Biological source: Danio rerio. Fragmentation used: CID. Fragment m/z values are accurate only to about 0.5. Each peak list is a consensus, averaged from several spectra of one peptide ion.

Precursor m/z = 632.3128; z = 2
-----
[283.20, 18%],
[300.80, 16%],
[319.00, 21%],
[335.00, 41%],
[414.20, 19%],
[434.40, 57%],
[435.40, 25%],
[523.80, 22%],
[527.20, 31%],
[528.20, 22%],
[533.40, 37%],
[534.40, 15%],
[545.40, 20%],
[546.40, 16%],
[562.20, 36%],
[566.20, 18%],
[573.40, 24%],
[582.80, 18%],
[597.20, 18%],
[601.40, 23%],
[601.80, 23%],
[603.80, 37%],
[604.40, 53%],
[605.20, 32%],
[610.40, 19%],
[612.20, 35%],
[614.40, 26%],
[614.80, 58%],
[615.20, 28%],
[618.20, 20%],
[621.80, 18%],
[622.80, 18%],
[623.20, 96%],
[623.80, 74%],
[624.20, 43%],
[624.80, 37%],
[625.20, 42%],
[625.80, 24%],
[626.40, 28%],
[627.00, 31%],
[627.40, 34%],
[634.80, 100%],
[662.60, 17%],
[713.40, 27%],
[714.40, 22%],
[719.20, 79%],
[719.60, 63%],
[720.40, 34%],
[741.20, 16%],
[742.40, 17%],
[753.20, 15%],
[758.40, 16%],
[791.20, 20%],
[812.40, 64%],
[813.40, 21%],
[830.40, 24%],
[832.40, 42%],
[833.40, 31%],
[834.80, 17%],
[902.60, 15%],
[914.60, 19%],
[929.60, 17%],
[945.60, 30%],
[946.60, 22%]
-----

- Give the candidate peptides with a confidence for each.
  C(cam)GTLLDAVVC(cam)R, probability 0.99

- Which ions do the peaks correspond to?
  y2: 335.00
y3: 434.40
y4: 533.40
y5: 604.40
y6: 719.20
y7: 832.40
y8: 945.60
b3: 319.00
b5: 545.40
b8: 830.40
b9: 929.60
b4-H2O: 414.20
b7-H2O: 713.40
parent-H2O^2: 623.20
y4 isotope: 534.40
y8 isotope: 946.60

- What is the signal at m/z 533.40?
  The ion observed at m/z 533.40 is y4. It represents the last 4 residues (VVCR), charge 1+.

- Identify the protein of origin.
  EKC/KEOPS complex subunit TPRKB (tprkb, F1QZ15), residues 158 to 168.

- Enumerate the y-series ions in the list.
  y2, y3, y4, y5, y6, y7 and y8.

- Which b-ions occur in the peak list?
  b3, b5, b8 and b9.